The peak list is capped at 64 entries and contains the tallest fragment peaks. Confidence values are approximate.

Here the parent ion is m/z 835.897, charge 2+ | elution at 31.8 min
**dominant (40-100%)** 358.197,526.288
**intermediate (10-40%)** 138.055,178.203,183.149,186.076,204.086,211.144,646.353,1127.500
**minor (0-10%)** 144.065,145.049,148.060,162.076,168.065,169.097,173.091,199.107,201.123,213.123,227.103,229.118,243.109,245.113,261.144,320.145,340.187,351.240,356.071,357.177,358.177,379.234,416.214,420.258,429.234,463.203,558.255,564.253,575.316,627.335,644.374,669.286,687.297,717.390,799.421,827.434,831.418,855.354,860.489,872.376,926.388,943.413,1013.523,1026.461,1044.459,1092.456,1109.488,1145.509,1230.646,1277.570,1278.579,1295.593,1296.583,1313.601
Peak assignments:
148.060,y1
169.097,PA internal
173.091,AT internal
183.149,PL-CO internal
199.107,TP internal
201.123,a2
211.144,PL internal
229.118,b2
243.109,QN internal
261.144,y2
340.187,y3-H2O
357.177,b3
358.197,y3
379.234,PAPL internal
429.234,y4
526.288,y5
558.255,b5
627.335,y6
669.286,b6-H2O
687.297,b6
799.421,y8
855.354,b8-NH3
872.376,b8
926.388,b9-NH3
943.413,b9
1044.459,b10
1127.500,b11-H2O
1145.509,b11
1295.593,b13-H2O
1313.601,b13
Likeliest peptide: LDQNSEGQATTPAPLE
Confidence: high, 99%
Modified residues: none
Calculated mass: 1669.7795 Da
Share of listed intensity explained: 62%
Bond coverage: 12 of 15
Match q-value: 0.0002
From protein: 4-(cytidine 5'-diphospho)-2-C-methyl-D-erythritol kinase (LOC112277927, A9T147)
Position in protein: 67-82
Neutral mass: 1669.779 Da

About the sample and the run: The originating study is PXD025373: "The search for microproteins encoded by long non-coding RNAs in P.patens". Source species: Physcomitrium patens. Peptidomic mass spectrometry of the moss Physcomitrella patens was used to validate translation of small open reading frames predicted in long non-coding RNAs. Sample details: material: gametophore; extract: endogenous peptides. No digest: the peptides were measured without adding a protease. Acquired on Q Exactive HF with HCD.